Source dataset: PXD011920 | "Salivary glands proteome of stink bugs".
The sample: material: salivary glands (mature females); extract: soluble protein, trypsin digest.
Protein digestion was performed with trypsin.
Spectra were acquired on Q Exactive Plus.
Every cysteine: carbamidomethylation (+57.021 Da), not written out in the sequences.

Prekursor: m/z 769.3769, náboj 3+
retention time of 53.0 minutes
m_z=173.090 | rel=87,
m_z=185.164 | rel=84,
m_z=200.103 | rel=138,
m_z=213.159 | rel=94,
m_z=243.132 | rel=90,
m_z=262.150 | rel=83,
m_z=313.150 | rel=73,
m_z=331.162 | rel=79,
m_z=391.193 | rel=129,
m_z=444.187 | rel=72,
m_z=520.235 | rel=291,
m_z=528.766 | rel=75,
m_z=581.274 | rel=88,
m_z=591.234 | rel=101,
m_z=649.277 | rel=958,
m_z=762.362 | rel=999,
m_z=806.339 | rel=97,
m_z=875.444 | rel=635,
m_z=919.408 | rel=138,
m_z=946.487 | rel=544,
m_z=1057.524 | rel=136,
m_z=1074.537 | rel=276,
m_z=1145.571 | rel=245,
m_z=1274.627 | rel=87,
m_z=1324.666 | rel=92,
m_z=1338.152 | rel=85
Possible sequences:
1) ASATMESQLLEAQALLEEESR, firm, 99%
Modified residues: none
Formula: C95H160N26O38S
Intensity explained: 92%
Backbone bonds with an ion: 14 of 20
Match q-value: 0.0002
Order not shown by the fragments: A1-T4, M5-E6, S7-Q8, S20-R21
Fragment ions: y6 = 762.362; y5 = 649.277; y7 = 875.444; y8 = 946.487; y4 = 520.235; y9 = 1074.537; y10 = 1145.571; b9 = 919.408; internal-AQ = 200.103; y9-17 = 1057.524; y3 = 391.193; b6 = 591.234; b8 = 806.339; internal-LE = 243.132; y11 = 1274.627; internal-AT = 173.090; y2 = 262.150; b4 = 331.162; y9-18(2+) = 528.766; b4-18 = 313.150; b5-18 = 444.187